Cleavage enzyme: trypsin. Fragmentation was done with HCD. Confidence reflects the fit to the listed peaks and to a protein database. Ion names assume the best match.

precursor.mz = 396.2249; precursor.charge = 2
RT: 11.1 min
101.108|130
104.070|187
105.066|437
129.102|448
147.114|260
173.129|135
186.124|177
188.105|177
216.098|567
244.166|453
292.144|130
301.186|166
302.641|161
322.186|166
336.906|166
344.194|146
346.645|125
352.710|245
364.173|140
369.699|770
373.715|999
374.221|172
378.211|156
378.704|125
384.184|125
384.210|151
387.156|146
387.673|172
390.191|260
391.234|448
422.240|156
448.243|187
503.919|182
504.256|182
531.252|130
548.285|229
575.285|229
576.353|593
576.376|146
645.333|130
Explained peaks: none made
Proposed peptides: unknown